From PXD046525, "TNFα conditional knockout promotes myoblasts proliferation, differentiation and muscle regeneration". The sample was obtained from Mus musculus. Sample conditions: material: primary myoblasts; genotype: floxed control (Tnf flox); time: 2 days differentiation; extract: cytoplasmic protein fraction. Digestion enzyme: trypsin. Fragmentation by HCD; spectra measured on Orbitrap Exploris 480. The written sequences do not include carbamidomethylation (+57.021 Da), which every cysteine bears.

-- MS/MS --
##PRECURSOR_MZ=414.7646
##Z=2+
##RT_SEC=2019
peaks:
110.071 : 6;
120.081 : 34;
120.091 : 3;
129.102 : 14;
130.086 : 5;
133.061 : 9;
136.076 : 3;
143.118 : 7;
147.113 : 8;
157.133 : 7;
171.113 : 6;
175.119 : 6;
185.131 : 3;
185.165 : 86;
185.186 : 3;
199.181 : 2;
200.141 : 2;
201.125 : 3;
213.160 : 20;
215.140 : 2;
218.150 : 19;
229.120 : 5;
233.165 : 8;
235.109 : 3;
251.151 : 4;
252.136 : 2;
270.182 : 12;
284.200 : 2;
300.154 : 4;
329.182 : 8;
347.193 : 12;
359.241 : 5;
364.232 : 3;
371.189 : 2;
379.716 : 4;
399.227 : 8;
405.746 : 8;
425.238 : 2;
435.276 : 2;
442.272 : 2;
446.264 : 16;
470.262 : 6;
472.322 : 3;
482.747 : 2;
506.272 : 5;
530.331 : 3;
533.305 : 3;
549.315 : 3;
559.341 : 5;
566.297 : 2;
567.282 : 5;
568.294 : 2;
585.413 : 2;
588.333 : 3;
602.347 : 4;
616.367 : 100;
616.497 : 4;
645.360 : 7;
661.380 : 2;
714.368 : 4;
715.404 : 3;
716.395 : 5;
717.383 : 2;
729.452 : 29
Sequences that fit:
- VLGIVEAK [confident]
Formula: C38H69N9O11
Share of listed intensity explained: 65%
Bond coverage: 7 of 7
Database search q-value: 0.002
Taxon: Mus musculus
Matched peaks: 129.10 y1-H2O, 130.09 y1-NH3, 143.12 int LG-CO, 147.11 y1, 171.11 int LG, 185.17 a2, 200.14 y2-H2O, 201.13 y2-NH3, 213.16 b2, 218.15 y2, 229.12 int VE, 270.18 b3, 300.15 int VEA, 329.18 y3-H2O, 347.19 y3, 399.23 int GIVE, 446.26 y4, 559.34 y5, 616.37 y6, 729.45 y7